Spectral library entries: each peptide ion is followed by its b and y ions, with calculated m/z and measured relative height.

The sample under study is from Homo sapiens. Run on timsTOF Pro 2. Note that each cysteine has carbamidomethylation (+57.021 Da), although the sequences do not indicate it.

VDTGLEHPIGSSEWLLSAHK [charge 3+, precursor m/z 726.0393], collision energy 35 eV
284.172;37 = y2
316.150;41 = b3
334.708;51 = y6++
355.209;25 = y3
373.172;53 = b4
427.748;64 = y7++
442.241;68 = y4
481.751;64 = b9++
486.256;25 = b5
510.261;70 = b10++
553.777;61 = b11++
555.325;61 = y5
579.301;34 = y10++
615.298;15 = b6
661.815;76 = b13++
668.409;67 = y6
712.880;61 = y13++
752.357;13 = b7
754.854;82 = b14++
781.410;85 = y14++
811.396;45 = b15++
845.931;52 = y15++
854.488;49 = y7
930.984;45 = y17++
962.494;28 = b9
981.508;79 = y18++
1019.516;11 = b10
1039.021;100 = y19++
1322.622;25 = b13
1424.753;13 = y13

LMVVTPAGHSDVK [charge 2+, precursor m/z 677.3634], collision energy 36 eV
245.132;42 = b2
246.181;26 = y2
344.200;40 = b3
443.269;26 = b4
448.240;25 = y4
544.316;42 = b5
585.299;22 = y5
642.321;17 = y6
713.358;55 = y7
810.410;100 = y8
911.458;43 = y9
1010.527;37 = y10
1109.595;28 = y11

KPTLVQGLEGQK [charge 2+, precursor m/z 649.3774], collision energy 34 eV
275.171;86 = y2
327.203;37 = b3
332.193;86 = y3
440.287;37 = b4
461.235;100 = y4
539.355;72 = b5
574.320;60 = y5
631.341;98 = y6
667.414;60 = b6
724.435;72 = b7
759.400;56 = y7
837.519;68 = b8
858.468;18 = y8
966.562;40 = b9
971.552;19 = y9
1072.600;82 = y10
1169.652;39 = y11

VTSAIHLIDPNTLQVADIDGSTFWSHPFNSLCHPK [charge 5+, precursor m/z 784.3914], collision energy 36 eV
541.255;58 = y4
581.317;33 = b11++
609.336;61 = b6
631.841;84 = b12++
752.412;53 = b14++
755.356;51 = y12++
828.891;39 = y13++
835.504;38 = b8
879.414;66 = y14++
951.441;100 = y16++
1008.955;78 = y17++
1037.544;29 = b20++
1099.535;14 = y9
1158.529;62 = y20++
1208.063;16 = y21++
1262.674;13 = b12

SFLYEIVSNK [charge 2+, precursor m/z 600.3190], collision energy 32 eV
235.108;53 = b2
348.188;37 = y3
348.192;66 = b3
447.256;43 = y4
511.255;27 = b4
560.340;57 = y5
640.298;31 = b5
689.383;43 = y6
852.446;100 = y7
852.450;78 = b7
965.530;40 = y8
1112.599;8 = y9

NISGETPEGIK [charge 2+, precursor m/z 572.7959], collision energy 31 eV
228.134;33 = b2
260.197;7 = y2
315.166;34 = b3
317.218;28 = y3
446.261;11 = y4
501.230;6 = b5
543.314;62 = y5
644.361;15 = y6
699.331;28 = b7
773.404;23 = y7
830.425;42 = y8
917.457;100 = y9
1030.542;13 = y10

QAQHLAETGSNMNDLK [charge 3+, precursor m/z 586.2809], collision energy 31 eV
260.197;31 = y2
367.679;30 = y6++
375.224;15 = y3
389.696;81 = b7++
440.220;86 = b8++
465.220;73 = b4
489.267;60 = y4
490.229;67 = y9++
578.305;69 = b5
620.307;92 = y5
649.342;76 = b6
691.810;62 = b13++
715.341;70 = y13++
734.350;46 = y6
778.384;49 = b7
779.370;18 = y14++
821.382;65 = y7
878.404;100 = y8
879.432;94 = b8
936.453;31 = b9
979.451;30 = y9

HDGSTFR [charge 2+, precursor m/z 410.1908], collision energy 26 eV
253.093;42 = b2
322.187;46 = y2
423.235;18 = y3
510.267;54 = y4
567.289;100 = y5
682.315;58 = y6

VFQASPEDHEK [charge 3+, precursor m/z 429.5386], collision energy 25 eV
247.144;47 = b2
276.155;27 = y2
377.672;100 = y6++
413.214;48 = y3
421.188;18 = y7++
520.736;29 = y9++
528.241;53 = y4
657.284;41 = y5
754.337;90 = y6
841.369;17 = y7
912.406;69 = y8

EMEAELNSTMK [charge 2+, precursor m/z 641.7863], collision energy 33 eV
261.090;27 = b2
278.153;19 = y2
379.201;30 = y3
390.133;31 = b3
461.170;23 = b4
466.233;42 = y4
580.276;57 = y5
590.213;17 = b5
693.360;100 = y6
703.297;37 = b6
822.403;63 = y7
893.440;89 = y8
1022.482;8 = y9